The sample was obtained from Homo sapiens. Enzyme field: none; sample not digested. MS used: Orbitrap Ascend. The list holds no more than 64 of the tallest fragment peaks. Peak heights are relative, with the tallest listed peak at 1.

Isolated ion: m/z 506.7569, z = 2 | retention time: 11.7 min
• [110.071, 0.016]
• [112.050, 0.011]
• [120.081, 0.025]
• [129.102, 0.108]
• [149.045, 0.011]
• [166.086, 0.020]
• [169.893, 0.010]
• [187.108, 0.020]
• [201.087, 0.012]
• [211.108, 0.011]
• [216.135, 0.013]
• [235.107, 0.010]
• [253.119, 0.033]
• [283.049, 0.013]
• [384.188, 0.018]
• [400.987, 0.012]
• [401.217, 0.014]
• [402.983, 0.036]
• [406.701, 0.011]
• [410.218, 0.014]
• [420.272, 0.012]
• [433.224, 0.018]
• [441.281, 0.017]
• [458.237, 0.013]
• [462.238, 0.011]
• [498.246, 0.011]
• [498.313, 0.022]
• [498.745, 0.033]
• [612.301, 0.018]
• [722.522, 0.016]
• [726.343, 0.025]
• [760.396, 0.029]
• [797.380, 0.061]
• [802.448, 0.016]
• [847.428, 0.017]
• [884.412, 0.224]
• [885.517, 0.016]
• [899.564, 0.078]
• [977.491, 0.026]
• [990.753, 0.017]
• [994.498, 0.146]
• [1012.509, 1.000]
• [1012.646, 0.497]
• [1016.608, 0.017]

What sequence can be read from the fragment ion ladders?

The precursor has m/z 506.7569 and charge 2+, which gives a neutral mass of 1011.499 Da.

y series, C-terminal residue first, counted from water plus a proton (19.018):
y1 166.086: +147.068 = F
y2 253.119: +87.033 = S
y ion 612.301: +359.182 = a gap of unknown composition
y ion 726.343: +114.042 = N
y ion 797.380: +71.037 = A
y ion 884.412: +87.032 = S
Last y ion to whole peptide (MH+): 128.09 = K

b-ion series, N-terminus onward, starting at 1.007 (a proton):
b2 216.135: +215.128 = a mass that would fit K + S
b4 401.217: +185.082 = a mass that would fit A + N, or G + Q
b ion 760.396: +359.179 = a gap of unknown composition
b ion 847.428: +87.032 = S
MH+ minus water minus the last b ion: 147.07 = F

These singly charged ions give only part of the sequence: KSAN<gap 359.179>SF.

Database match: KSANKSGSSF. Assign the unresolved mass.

359.179: KSGS, 359.180 by calculation
The peptide's calculated mass is 1011.499 Da.

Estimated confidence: very high
Explained peaks:
| m/z | ion |
|---|---|
| 1012.509 | precursor |
| 884.412 | y9 |
| 797.380 | y8 |
| 253.119 | y2 |
| 760.396 | b8 |
| 120.081 | imm F |
| 726.343 | y7 |
| 166.086 | y1 |
| 612.301 | y6 |
| 384.188 | b4-NH3 |
| 847.428 | b9 |
| 401.217 | b4 |
| 216.135 | b2 |
| 498.246 | precursor-NH3++ |
| 235.107 | y2-H2O |